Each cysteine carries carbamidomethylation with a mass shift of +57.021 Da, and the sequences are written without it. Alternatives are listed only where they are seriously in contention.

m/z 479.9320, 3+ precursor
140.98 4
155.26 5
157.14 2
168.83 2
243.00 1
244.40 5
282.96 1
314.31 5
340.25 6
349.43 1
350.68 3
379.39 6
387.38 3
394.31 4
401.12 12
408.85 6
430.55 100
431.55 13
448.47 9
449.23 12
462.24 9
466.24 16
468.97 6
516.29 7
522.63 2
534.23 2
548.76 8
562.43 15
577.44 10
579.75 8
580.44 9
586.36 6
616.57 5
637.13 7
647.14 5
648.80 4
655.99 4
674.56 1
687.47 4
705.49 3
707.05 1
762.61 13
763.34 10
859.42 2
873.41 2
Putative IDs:
#1 (+26.02)-KGKPAAPGGAGNTGTK (confidence 75%)
Assigned peaks: 577.44: y6, 705.49: y8, 762.61: y9, 430.55: y10++, 155.26: b1, 340.25: b3, 687.47: y8-H2O, 562.43: b6-NH3

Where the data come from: Species of origin: Homo sapiens. Conditions of this sample: strain: MCF-7; material: cells; extract: immunoprecipitate, in-gel trypsin digest. The proteins underwent trypsin digestion. Fragment masses are of low resolution, good to about 0.5 m/z.